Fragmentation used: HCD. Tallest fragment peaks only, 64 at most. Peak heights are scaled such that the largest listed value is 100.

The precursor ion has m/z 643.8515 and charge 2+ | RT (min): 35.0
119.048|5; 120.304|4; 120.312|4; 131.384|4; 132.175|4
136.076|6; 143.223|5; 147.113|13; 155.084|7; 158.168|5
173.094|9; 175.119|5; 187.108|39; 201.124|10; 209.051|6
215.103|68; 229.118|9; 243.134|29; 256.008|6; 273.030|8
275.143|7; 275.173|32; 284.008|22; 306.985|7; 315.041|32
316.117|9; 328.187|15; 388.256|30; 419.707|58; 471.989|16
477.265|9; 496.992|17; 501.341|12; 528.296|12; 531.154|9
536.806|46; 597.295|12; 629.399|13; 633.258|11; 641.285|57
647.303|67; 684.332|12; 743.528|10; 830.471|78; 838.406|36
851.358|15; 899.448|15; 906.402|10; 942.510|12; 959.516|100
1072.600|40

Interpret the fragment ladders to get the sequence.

The precursor sits at m/z 643.8515 with charge 2+, so the neutral mass is 1285.688 Da.

Beginning at water plus a proton (19.018), read the y ions from the C-terminus:
y1 147.113: +128.095 = K
y2 275.173: +128.060 = Q
y3 388.256: +113.083 = L/I
y4 501.341: +113.085 = L/I
y5 629.399: +128.058 = Q
y7 830.471: +201.072 = possibly N + S
y8 959.516: +129.045 = E
y9 1072.600: +113.084 = L/I
Subtract the last y ion from the whole peptide (MH+): 214.10 = possibly D + V

b ladder, starting at 1.007 for a proton, read from the N-terminus:
b2 215.103: +214.096 = possibly D + V
b3 328.187: +113.084 = L/I
b? 899.448: +571.261 = a gap (residues unknown)
MH+ minus water minus the last b ion: 369.24 = a gap (residues unknown)

So far the sequence reads [gap 214.096]LE[gap 201.072]QLLQK, with masses in place of the unread parts. L = Leu or Ile.

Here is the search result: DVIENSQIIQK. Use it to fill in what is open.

Gap 214.096 -> DV (214.095)
Gap 201.072 -> NS (201.075)
Calculated mass 1285.688 Da; observed 1285.688 Da.

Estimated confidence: very strong
Ion assignments:
147.113 y1
187.108 a2
215.103 b2
243.134 internal IE
275.173 y2
328.187 b3
388.256 y3
501.341 y4
528.296 y9-NH3^2
536.806 y9^2
629.399 y5
830.471 y7
899.448 b8
959.516 y8
1072.600 y9